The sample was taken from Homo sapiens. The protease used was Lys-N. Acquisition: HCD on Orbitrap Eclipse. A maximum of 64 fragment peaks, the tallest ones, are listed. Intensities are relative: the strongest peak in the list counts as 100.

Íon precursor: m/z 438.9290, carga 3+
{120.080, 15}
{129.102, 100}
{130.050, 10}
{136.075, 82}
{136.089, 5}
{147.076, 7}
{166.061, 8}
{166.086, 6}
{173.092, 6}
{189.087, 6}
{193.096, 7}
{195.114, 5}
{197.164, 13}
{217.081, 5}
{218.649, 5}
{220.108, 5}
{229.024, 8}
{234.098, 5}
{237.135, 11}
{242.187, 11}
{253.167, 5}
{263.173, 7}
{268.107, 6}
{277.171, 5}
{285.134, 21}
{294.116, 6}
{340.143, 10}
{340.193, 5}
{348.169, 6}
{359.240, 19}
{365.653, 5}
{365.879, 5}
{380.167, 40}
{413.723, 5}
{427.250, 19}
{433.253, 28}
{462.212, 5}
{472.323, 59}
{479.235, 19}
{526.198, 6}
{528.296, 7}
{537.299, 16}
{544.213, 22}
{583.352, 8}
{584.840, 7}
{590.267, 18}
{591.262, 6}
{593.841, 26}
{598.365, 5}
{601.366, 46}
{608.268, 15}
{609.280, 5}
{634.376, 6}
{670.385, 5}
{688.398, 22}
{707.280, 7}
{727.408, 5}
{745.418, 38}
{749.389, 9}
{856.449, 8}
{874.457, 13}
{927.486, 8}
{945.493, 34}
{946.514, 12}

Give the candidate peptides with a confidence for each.
1) KLKAEGSEIRLA [0.99]

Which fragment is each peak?
359.240  y3 +RLA
472.323  y4 +I
601.366  y5 +E
688.398  y6 +S
745.418  y7 +G
874.457  y8 +E
945.493  y9 +A
537.299  y10++ +K
593.841  y11++ +L
242.187  b2 +KL
583.352  y5-H2O
670.385  y6-H2O
727.408  y7-H2O
856.449  y8-H2O
927.486  y9-H2O
528.296  y10-H2O++
584.840  y11-H2O++
277.171  b5-NH3++
413.723  b8-NH3++
433.253  precursor-NH3+++

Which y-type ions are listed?
y3, y4, y5, y6, y7, y8, y9, y10 and y11.

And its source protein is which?
Protein disulfide-isomerase (P4HB, P07237), residues 69 to 80.